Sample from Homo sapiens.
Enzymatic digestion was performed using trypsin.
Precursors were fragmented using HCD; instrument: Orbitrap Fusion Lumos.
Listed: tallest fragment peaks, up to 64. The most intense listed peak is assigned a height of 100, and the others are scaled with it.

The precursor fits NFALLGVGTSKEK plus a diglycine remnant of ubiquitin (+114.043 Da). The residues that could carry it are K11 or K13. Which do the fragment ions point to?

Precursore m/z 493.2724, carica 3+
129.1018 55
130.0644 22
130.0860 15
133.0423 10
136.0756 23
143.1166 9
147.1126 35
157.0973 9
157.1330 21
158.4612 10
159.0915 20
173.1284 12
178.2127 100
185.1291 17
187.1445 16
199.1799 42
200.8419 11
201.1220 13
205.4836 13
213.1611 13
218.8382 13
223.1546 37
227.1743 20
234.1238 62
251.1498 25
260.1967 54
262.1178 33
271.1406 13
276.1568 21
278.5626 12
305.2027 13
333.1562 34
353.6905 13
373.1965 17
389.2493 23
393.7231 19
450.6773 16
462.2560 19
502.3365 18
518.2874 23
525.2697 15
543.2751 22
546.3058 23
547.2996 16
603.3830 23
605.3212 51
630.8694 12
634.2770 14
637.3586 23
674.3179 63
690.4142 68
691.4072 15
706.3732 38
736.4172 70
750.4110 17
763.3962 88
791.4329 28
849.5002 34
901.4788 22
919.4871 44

Result: site K11, NFALLGVGTSK[+114.0429]EK. K11 accounts for y1 at 147.1126 and y2 at 276.1568, which K13 cannot do.

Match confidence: 0.99
Fragment annotation:
- y1-H2O, 129.1018
- y1-NH3, 130.0860
- y1, 147.1126
- a2, 234.1238
- b2, 262.1178
- y2, 276.1568
- b3, 333.1562
- y5 2+, 353.6905
- y6-H2O 2+, 373.1965
- y3, 518.2874
- y4, 605.3212
- y5, 706.3732
- y6, 763.3962
- y8-H2O, 901.4788
- y8, 919.4871